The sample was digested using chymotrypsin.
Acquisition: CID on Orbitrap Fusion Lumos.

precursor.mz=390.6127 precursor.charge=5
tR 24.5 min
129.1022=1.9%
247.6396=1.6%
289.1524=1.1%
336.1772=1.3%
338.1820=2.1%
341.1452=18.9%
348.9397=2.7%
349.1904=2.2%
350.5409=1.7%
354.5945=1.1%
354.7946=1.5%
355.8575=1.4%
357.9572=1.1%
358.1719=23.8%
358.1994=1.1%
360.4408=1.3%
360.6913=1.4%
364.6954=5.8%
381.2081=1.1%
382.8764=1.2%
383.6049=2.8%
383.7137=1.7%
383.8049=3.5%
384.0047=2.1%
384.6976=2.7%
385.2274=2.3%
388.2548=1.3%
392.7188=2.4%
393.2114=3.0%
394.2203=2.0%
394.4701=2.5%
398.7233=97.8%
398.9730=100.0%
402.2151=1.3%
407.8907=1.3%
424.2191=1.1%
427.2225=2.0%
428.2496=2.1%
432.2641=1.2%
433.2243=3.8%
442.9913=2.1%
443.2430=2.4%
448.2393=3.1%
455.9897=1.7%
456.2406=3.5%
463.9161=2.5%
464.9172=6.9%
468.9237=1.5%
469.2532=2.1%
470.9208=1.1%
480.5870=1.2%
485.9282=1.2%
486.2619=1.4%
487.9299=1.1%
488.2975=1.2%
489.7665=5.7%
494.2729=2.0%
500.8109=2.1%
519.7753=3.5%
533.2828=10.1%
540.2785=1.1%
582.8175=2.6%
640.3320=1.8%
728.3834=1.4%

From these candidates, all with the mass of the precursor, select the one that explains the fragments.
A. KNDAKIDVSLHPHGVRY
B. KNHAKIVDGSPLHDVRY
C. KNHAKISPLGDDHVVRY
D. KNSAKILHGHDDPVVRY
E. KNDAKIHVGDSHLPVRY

Candidate A: KNDAKIDVSLHPHGVRY.

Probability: 0.99
Peaks accounted for:
mz,ion
338.1820,y(2) +RY
494.2729,y(4) +GV
247.6396,y(4)++
728.3834,y(6) +PH
364.6954,y(6)++
433.2243,y(7)++ +H
289.1524,y(7)+++
489.7665,y(8)++ +L
533.2828,y(9)++ +S
355.8575,y(9)+++
582.8175,y(10)++ +V
640.3320,y(11)++ +D
427.2225,y(11)+++
464.9172,y(12)+++ +I
358.1719,b(3) +KND
393.2114,b(7)++
486.2619,b(9)++ +VS
407.8907,b(11)+++ +LH
485.9282,b(13)+++ +PH
341.1452,b(3)-NH3
540.2785,b(5)-NH3
384.6976,b(7)-NH3++
428.2496,internal-DAKI